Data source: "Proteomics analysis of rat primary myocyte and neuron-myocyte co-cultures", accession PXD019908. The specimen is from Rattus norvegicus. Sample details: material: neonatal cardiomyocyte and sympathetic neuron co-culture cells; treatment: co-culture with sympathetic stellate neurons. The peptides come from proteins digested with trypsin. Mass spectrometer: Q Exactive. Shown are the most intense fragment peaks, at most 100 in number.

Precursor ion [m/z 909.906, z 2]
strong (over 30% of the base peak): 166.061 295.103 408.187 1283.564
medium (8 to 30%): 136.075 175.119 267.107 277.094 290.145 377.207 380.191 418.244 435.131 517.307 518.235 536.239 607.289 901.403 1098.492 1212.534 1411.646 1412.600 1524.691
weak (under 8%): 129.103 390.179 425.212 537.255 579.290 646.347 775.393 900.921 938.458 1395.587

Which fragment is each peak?
m/z 295.103: b2
m/z 166.061: b1
m/z 1283.564: y10
m/z 408.187: b3
m/z 175.119: y1
m/z 536.239: b4
m/z 267.107: a2
m/z 1212.534: y9
m/z 1524.691: y12
m/z 380.191: a3
m/z 418.244: y3
m/z 901.403: prec-NH3++
m/z 517.307: y4
m/z 1098.492: y8
m/z 607.289: b5
m/z 136.075: imm(Y)
m/z 518.235: b4-H2O
m/z 277.094: b2-H2O
m/z 290.145: y2
m/z 646.347: y5
m/z 390.179: b3-H2O
m/z 579.290: a5
m/z 775.393: y6
m/z 938.458: y7

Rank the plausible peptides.
[Formyl]-HELQANC[Carbamidomethyl]YEEVKDR (confidence 90%)

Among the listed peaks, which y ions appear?
y1, y2, y3, y4, y5, y6, y7, y8, y9, y10 and y12.